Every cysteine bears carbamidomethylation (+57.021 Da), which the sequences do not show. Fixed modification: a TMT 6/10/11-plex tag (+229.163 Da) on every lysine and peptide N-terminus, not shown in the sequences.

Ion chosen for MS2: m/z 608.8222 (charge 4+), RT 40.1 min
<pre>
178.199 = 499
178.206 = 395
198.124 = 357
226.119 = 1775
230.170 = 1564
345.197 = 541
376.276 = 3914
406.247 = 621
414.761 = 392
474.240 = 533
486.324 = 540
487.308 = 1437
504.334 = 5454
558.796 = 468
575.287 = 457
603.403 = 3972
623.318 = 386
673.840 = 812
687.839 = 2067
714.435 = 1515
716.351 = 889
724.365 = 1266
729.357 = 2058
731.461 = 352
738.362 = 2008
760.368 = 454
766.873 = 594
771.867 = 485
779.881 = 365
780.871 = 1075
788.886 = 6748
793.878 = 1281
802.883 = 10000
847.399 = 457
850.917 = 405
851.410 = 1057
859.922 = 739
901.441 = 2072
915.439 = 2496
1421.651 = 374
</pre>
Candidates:
1. DETGQSLREETEPQVQK [secure, 99%]
Formula: C96[13C]8H172N26[15N]2O38
Mass error: +0.0 ppm
Cleavages seen: 14 of 16
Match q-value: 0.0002
Observed mass: 2431.260 Da
Stretches of unproven order: G4-Q5, L7-R8
Peak assignments:
PQ-CO internal 198.124
PQ internal 226.119
tag ion 230.170
b1 345.197
y1 376.276
y5-NH3^2 406.247
y5^2 414.761
b2 474.240
y2-H2O 486.324
y2-NH3 487.308
y2 504.334
b8^2 558.796
b3 575.287
y3 603.403
b9^2 623.318
b10^2 687.839
y4-NH3 714.435
b11-H2O^2 729.357
y4 731.461
b11^2 738.362
b5 760.368
b12-H2O^2 793.878
b12^2 802.883
b6 847.399
b13^2 851.410
b14^2 915.439

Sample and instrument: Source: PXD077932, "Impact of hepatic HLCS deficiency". The sample derives from Mus musculus. Recorded for this sample: run type: fraction series; material: liver; genotype: Hlcs floxed; time: 24 h fasted; tmt mix: eGFP-injected control and iCre-injected Hlcs liver knockout; fraction: 7. The protease here was trypsin. The spectra come from Orbitrap Fusion Lumos, and fragmentation was by HCD.